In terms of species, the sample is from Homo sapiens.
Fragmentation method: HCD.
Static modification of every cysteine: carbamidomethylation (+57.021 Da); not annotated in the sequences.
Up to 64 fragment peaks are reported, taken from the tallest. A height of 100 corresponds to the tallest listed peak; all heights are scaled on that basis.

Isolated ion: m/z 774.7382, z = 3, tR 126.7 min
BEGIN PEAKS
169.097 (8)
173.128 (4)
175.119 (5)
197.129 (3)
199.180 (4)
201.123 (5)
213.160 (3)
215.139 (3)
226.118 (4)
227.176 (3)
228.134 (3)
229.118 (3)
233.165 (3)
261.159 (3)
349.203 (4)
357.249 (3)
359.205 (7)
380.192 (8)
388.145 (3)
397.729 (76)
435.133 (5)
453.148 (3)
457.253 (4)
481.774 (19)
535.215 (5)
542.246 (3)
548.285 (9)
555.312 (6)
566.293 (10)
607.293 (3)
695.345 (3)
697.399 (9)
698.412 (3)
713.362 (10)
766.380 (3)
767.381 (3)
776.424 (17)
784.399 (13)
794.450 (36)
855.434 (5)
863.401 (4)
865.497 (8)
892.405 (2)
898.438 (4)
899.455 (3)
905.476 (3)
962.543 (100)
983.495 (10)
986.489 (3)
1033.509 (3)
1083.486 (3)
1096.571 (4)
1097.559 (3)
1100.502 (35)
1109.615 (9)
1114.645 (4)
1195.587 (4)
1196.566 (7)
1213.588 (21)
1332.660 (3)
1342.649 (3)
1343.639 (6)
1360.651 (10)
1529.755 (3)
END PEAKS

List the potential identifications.
* PGPQSVFANSDLFPAPPQIPSR, 99%

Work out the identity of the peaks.
mz,ion
962.543,y9
397.729,y7²⁺
794.450,y7
1100.502,b11
1213.588,b12
481.774,y9²⁺
784.399,b8
1360.651,b13
713.362,b7
566.293,b6
548.285,b6-H2O
697.399,y6
1109.615,y10
380.192,b4
865.497,y8
169.097,PA internal
359.205,y3
1196.566,b12-NH3
555.312,y10²⁺
1343.639,b13-NH3
175.119,y1
201.123,DL-CO internal
898.438,b9
349.203,y6²⁺
226.118,PQ internal
1342.649,b13-H2O
233.165,LF-CO internal
388.145,ANSD internal
229.118,DL internal
228.134,y4-NH3²⁺
1332.660,a13
695.345,b7-H2O
261.159,LF internal

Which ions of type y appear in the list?
y1, y3, y6, y7, y8, y9 and y10.

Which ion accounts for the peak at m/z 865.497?
m/z 865.497 is due to y8, that is, the last 8 residues (APPQIPSR), charge 1+.

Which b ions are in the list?
b4, b6, b7, b8, b9, b11, b12 and b13.

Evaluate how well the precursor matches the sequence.
Since the calculated m/z is 774.7341, the error works out to +5.3 ppm.